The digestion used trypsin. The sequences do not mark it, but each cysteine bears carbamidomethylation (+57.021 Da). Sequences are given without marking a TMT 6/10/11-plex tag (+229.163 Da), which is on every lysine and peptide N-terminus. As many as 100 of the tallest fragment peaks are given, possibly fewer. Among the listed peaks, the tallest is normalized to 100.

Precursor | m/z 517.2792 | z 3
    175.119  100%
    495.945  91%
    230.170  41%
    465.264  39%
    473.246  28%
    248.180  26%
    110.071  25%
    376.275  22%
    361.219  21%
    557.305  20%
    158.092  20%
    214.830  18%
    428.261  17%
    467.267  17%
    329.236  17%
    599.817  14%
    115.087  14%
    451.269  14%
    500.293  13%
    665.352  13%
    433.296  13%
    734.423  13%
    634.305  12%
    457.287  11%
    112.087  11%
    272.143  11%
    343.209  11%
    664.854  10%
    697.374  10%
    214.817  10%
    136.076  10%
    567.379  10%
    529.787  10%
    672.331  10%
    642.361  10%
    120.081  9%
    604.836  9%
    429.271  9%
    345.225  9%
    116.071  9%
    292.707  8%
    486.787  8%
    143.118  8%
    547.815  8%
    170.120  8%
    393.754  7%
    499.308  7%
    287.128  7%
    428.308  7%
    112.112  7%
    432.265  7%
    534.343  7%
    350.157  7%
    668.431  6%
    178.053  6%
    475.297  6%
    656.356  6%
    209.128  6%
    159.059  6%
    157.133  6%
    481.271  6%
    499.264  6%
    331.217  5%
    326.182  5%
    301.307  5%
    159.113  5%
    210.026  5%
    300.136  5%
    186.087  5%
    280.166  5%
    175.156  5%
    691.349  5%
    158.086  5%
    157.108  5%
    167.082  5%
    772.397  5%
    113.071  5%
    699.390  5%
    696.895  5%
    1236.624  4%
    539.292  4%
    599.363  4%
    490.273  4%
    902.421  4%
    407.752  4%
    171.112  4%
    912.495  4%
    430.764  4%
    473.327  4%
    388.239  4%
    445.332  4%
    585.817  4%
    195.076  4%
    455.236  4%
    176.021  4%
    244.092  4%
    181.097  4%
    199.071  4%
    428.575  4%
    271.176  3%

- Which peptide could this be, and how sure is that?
  VVRTEDEM[+15.9949]GLR
Assignment confidence: almost certain
Lower-ranked matches: none

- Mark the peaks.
  - 175.119: y1
- 495.945: prec-64^3
- 230.170: tag ion
- 465.264: b6^2
- 557.305: y5-64
- 158.092: y1-17
- 428.261: y4-64
- 329.236: b1
- 112.087: immonium R-17
- 567.379: b3-17
- 529.787: b7^2
- 672.331: y6-64
- 345.225: y3
- 292.707: b3^2
- 428.308: b2
- 668.431: b4-17
- 157.108: y1-18
- 902.421: y8-64
- 407.752: b5^2
- 912.495: b6-17
- 271.176: y2-17

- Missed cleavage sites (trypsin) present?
  After R3; 1 in total.

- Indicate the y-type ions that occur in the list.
  y1 and y3.

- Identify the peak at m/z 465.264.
  m/z: 465.264 | Ion: b6^2 | Description: the first 6 residues (VVRTED), charge 2+